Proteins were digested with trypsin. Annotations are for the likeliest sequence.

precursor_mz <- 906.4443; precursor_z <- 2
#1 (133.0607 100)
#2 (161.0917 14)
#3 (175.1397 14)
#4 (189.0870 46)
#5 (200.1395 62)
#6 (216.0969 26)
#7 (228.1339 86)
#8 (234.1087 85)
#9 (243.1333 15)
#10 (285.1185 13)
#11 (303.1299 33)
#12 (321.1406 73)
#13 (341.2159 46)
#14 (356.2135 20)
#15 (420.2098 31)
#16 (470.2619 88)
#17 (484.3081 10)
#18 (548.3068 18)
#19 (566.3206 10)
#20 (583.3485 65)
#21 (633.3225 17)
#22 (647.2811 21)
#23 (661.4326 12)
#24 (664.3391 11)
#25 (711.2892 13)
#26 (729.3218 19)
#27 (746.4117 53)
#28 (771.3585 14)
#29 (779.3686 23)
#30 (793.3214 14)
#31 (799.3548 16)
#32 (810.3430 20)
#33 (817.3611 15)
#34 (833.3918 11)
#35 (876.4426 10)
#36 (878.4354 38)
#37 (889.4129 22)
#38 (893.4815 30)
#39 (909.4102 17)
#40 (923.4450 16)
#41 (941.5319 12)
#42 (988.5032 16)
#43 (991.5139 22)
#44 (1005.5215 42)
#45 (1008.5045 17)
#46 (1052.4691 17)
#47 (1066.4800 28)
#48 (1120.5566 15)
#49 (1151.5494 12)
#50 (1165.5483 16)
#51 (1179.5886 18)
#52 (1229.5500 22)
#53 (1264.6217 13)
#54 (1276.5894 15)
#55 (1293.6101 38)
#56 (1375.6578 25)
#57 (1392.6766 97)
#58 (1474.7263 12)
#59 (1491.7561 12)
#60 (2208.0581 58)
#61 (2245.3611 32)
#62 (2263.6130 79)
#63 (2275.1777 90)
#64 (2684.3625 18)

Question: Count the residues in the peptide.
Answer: Residue count: 16.

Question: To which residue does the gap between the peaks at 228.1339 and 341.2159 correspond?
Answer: The residue matching the gap of 113.0820 is leucine or isoleucine (L/I), residue mass 113.0841.

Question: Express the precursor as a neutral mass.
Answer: M = (m/z − 1.00728) × 2 = 1810.874 Da.

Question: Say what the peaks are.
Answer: 133.0607 -> y_1; 1392.6766 -> b_12; 470.2619 -> b_4; 228.1339 -> b_2; 234.1087 -> y_2; 321.1406 -> y_3; 583.3485 -> b_5; 200.1395 -> a_2; 746.4117 -> b_6; 341.2159 -> b_3; 189.0870 -> int ST; 1293.6101 -> b_11; 303.1299 -> y_3-H2O; 420.2098 -> y_4; 893.4815 -> b_7; 1066.4800 -> y_10; 216.0969 -> y_2-H2O; 1375.6578 -> b_12-NH3; 1229.5500 -> y_11; 1179.5886 -> b_10; 633.3225 -> y_6; 1008.5045 -> b_8; 243.1333 -> int IE; 1276.5894 -> b_11-NH3; 161.0917 -> int ST-CO; 1491.7561 -> b_13; 1474.7263 -> b_13-NH3; 876.4426 -> b_7-NH3; 566.3206 -> b_5-NH3

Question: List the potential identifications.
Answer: NIIELYFDNGNVVSTN, probability 99%